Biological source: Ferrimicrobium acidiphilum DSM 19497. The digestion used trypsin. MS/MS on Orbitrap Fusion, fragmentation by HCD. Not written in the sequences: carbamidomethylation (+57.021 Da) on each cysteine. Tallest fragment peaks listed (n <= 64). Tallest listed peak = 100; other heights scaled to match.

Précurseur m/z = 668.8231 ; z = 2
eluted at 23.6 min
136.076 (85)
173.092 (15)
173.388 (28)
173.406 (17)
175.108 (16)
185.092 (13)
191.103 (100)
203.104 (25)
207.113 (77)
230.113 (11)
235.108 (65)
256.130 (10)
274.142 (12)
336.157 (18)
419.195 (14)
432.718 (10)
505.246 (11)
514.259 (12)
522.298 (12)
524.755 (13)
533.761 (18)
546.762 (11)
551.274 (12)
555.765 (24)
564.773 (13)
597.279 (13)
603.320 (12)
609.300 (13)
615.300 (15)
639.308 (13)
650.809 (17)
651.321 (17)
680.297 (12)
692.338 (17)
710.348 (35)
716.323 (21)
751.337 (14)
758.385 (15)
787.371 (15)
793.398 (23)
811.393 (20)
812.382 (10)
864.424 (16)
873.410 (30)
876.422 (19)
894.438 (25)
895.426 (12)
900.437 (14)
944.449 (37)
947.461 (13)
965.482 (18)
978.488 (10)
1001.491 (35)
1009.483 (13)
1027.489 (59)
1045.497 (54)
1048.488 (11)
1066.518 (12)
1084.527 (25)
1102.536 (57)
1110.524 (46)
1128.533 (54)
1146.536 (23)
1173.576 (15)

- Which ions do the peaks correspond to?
  y2 +TA at 191.10, y7 at 716.32, y9 +LA at 900.44, y10 +T at 1001.49, y11 +T at 1102.54, y12 +A at 1173.58, b2 +YA at 235.11, b3 +T at 336.16, b7 at 758.39, b8 +D at 873.41, b9 +A at 944.45, b10 +T at 1045.50, b11 +T at 1146.54, y2-H2O at 173.09, y3-H2O at 274.14, y11-H2O at 1084.53, b4-H2O at 419.20, b6-H2O at 603.32, b10-H2O at 1027.49, b11-H2O at 1128.53, b11-H2O^2 at 564.77, b12-H2O^2 at 615.30, a2 at 207.11, internal-TT-CO at 175.11, internal-TT-H2O at 185.09, internal-TT at 203.10, Imm-Y at 136.08

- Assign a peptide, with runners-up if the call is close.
  YATTLAHDATTTA
Assignment confidence: almost certain, 99%
Competing matches: nothing close

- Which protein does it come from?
  DUF948 domain-containing protein (FEAC_02930, A0A0D8FXP8), residues 48 to 60.

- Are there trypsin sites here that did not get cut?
  No.

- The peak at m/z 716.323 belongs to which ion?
  Peak m/z 716.323 -> y7: the last 7 residues (HDATTTA), charge 1+.

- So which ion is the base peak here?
  Assignment for m/z 191.103: y2, i.e. the last 2 residues (TA), charge 1+.